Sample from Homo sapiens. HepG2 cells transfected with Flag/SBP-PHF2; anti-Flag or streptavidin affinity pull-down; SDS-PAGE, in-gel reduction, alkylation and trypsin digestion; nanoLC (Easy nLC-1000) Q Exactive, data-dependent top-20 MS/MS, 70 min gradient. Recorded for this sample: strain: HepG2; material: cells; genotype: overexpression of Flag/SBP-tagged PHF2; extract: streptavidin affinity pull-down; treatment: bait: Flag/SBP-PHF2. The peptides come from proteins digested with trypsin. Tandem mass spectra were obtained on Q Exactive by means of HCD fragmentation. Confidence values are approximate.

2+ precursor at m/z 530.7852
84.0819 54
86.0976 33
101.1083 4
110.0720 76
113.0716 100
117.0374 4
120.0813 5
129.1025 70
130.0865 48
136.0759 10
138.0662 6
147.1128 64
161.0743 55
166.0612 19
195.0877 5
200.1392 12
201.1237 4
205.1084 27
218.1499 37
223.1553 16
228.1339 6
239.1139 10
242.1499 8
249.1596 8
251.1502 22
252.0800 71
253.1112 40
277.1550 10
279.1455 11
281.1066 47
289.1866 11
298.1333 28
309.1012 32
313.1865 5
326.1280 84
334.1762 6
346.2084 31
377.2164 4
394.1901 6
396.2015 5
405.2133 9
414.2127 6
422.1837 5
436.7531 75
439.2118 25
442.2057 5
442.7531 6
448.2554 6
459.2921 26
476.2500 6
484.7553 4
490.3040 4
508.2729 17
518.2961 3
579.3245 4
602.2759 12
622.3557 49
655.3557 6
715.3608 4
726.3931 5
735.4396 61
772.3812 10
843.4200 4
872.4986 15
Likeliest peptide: (cam)-MHLYLGAAK
Estimated confidence: good
Alternatives: M(cam)HLYLGAAK (speculative)
Mods: carbamidomethylation on the N-terminus
Formula: C48H77N13O12S
Calculated monoisotopic mass: 1059.5535 Da
Cleavages seen: 8 of 8
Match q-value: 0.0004
Stretches of unproven order: none
Identified fragments for the first candidate: 326.1280 -> b2, 110.0720 -> imm H, 436.7531 -> y8++, 129.1025 -> y1-H2O, 147.1128 -> y1, 735.4396 -> y7, 161.0743 -> a1, 84.0819 -> imm K-NH3, 622.3557 -> y6, 130.0865 -> y1-NH3, 218.1499 -> y2, 86.0976 -> imm L/I, 346.2084 -> y4, 298.1333 -> a2, 459.2921 -> y5, 439.2118 -> b3, 251.1502 -> int. HL, 223.1553 -> int. HL-CO, 872.4986 -> y8, 200.1392 -> y2-H2O, 602.2759 -> b4, 289.1866 -> y3, 772.3812 -> b6, 136.0759 -> imm Y, 277.1550 -> int. LY, 405.2133 -> int. YLGA, 249.1596 -> int. LY-CO, 242.1499 -> int. LGA, 414.2127 -> int. HLY, 334.1762 -> int. YLG, 313.1865 -> int. LGAA, 101.1083 -> imm K, 201.1237 -> y2-NH3, 843.4200 -> b7, 715.3608 -> b5